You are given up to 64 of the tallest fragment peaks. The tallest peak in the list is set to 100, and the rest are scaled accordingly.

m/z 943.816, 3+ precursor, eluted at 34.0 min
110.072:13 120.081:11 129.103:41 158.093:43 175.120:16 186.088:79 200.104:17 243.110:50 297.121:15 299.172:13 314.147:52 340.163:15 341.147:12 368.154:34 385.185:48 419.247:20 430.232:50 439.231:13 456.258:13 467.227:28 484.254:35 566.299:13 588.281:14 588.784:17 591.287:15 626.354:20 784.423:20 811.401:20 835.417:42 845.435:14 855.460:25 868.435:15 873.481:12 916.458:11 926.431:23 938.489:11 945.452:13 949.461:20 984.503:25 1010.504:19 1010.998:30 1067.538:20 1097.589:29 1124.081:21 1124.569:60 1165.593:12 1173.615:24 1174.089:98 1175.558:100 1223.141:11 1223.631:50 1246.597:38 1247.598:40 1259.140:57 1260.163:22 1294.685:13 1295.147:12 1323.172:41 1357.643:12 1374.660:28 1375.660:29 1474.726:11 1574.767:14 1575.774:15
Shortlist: {"NAGAAVVNISTEKTVQAPENPFGDMLR": "99%"}
Theoretical neutral mass: 2828.4127 Da; Explained intensity: 53%; Backbone bonds with an ion: 15 of 26; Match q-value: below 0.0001; From protein: Probable periplasmic serine endoprotease DegP-like (DVU_1468, Q72C16); Observed mass: 2828.426 Da; Order not fixed by the main ion series: N1-A2, V7-I9, S10-T11, E12-K13, T14-V15, P18-E19, P21-D24, M25-L26
Identified fragments: 1175.558 (y10), 186.088 (b2), 314.147 (b4), 243.110 (b3), 385.185 (b5), 158.093 (a2), 835.417 (y7), 1247.598 (y11 13C), 1246.597 (y11), 484.254 (b6), 368.154 (b5-NH3), 1010.998 (y18++ 13C), 1375.660 (y12 13C), 467.227 (b6-NH3), 1374.660 (y12), 949.461 (y8), 419.247 (y3), 1010.504 (y18++), 588.784 (y10++ 13C), 200.104 (internal QA), 175.120 (y1), 1575.774 (y14 13C), 297.121 (b4-NH3), 1574.767 (y14), 588.281 (y10++), 456.258 (a6), 299.172 (internal VQA), 566.299 (b7-NH3), 341.147 (internal PEN), 120.081 (imm F), 916.458 (y16++), 1223.141 (y22++)

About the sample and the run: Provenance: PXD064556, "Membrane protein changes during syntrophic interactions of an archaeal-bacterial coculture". Species listed for the study: Nitratidesulfovibrio vulgaris str. Hildenborough and Methanococcus maripaludis S2. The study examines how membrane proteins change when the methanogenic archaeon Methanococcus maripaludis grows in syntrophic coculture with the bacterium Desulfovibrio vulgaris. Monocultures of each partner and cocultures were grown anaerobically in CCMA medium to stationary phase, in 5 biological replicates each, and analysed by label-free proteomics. Conditions of this sample: material: whole cells; medium: CCMA medium, anaerobic, 37 °C; time: stationary phase. Digestion enzyme: trypsin. Precursors were fragmented using HCD; instrument: Orbitrap Exploris 480.